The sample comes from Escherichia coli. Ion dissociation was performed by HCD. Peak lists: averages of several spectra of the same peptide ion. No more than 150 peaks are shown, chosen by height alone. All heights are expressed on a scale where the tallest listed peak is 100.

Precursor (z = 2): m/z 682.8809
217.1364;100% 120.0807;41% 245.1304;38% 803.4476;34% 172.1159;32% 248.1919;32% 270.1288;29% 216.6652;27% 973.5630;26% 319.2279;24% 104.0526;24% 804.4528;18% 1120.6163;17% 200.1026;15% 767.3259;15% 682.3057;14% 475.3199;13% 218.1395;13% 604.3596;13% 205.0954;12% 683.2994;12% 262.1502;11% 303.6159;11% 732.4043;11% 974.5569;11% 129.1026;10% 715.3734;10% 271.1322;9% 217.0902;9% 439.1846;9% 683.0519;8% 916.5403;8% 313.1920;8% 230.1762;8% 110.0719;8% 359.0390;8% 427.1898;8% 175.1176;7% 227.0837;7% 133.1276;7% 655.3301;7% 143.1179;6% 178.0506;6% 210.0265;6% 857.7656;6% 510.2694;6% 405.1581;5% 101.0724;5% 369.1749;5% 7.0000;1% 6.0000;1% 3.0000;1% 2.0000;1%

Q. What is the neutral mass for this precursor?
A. With 1.00728 as the proton mass, (m/z − 1.00728) × 2 = 1363.747 Da.

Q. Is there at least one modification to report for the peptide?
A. Yes. Modification entry: a SILAC label on K13.

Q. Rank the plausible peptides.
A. MLFGLAQEGVAPK(+4.03)
Probability: 99%
Also possible: nothing close

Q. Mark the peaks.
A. [(248.1919, "y2"), (319.2279, "y3"), (475.3199, "y5"), (604.3596, "y6"), (732.4043, "y7"), (803.4476, "y8"), (916.5403, "y9"), (973.5630, "y10"), (1120.6163, "y11"), (245.1304, "b2"), (133.1276, "y1-H2O"), (230.1762, "y2-H2O"), (715.3734, "y7-NH3"), (217.1364, "a2"), (200.1026, "internal-AQ"), (205.0954, "internal-FG"), (313.1920, "internal-LAQ"), (101.0724, "Imm-Q"), (104.0526, "Imm-M"), (120.0807, "Imm-F"), (218.1395, "a2 iso1"), (804.4528, "y8 iso1"), (974.5569, "y10 iso1")]

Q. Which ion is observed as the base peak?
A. m/z 217.1364 is labelled a2, which refers to the first 2 residues (ML), charge 1+, minus CO.